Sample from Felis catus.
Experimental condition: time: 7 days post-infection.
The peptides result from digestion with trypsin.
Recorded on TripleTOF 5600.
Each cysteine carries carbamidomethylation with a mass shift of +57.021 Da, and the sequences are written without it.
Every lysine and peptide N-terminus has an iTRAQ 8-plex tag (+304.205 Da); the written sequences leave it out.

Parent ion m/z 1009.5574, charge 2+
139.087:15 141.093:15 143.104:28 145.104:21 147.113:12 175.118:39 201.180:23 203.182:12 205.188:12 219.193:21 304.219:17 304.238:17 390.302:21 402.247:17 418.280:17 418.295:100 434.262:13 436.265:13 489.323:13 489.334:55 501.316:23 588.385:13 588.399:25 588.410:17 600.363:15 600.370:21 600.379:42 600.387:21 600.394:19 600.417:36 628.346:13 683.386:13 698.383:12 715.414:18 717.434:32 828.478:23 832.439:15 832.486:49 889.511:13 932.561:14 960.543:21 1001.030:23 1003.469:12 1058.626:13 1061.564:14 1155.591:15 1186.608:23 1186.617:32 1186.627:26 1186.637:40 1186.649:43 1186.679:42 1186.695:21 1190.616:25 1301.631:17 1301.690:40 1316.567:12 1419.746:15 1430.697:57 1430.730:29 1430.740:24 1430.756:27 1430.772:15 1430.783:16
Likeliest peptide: LAVEDGATEIDVVINR, probability 99%
Modifications: only the fixed ones
Elemental formula: C80[13C]7H148N23[15N]O30
Theoretical neutral mass: 2017.0998 Da
Precursor error: +0.2 ppm
Explained intensity: 44%
Backbone bonds with an ion: 13 of 15
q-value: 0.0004
Protein match: deoxyribose-phosphate aldolase (DERA, A0ABI7Z4I7)
Species: Felis catus
Neutral mass: 2017.100 Da
Order taken from the database: G6-A7, I14-N15
Annotation: y1 = 175.12, a1 = 390.30, y3 = 402.25, b1 = 418.30, b2 = 489.33, y4 = 501.32, b3 = 588.40, y5 = 600.38, y6-NH3 = 698.38, y6 = 715.41, b4 = 717.43, y7 = 828.48, b5 = 832.49, b7 = 960.54, precursor-NH3++ = 1001.03, b8 = 1061.56, y11 = 1186.64, b9 = 1190.62, y12 = 1301.69, y13 = 1430.70